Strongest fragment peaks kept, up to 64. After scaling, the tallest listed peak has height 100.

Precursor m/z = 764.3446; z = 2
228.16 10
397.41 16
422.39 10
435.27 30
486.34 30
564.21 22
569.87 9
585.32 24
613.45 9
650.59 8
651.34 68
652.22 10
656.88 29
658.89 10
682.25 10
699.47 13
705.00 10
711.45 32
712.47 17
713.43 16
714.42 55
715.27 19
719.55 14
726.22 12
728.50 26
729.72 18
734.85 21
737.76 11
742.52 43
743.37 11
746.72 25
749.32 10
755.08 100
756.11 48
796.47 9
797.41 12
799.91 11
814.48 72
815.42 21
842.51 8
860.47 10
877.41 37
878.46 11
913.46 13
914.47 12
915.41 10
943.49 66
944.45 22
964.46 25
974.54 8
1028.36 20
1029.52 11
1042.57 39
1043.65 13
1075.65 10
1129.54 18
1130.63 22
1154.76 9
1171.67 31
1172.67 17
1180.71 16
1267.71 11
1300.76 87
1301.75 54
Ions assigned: 435.27 -> y4, 564.21 -> y5, 651.34 -> y6, 814.48 -> y7, 943.49 -> y8, 1042.57 -> y9, 1171.67 -> y10, 1300.76 -> y11, 228.16 -> b2, 486.34 -> b4, 585.32 -> b5, 714.42 -> b6, 877.41 -> b7, 964.46 -> b8, 1180.71 -> b10, 1267.71 -> b11, 796.47 -> y7-H2O, 797.41 -> y7-NH3, 860.47 -> b7-NH3, 755.08 -> parent-H2O++, 652.22 -> y6 M+1, 715.27 -> b6 M+1, 815.42 -> y7 M+1, 878.46 -> b7 M+1, 944.45 -> y8 M+1, 1043.65 -> y9 M+1, 1172.67 -> y10 M+1, 1301.75 -> y11 M+1
Ranking:
* NIEEVEYSESSNK 99%
Elemental formula: C63H98N16O28 | Theoretical neutral mass: 1526.6736 Da

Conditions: Derived from Eubacterium limosum. Experimental condition: strain: ATCC 8486; material: cells; medium: defined medium with 50 mM proline betaine; treatment: growth substrate proline betaine. Proteolysis: trypsin. The spectra were recorded on Orbitrap Fusion. The fragment scans are low resolution (about ±0.5 m/z).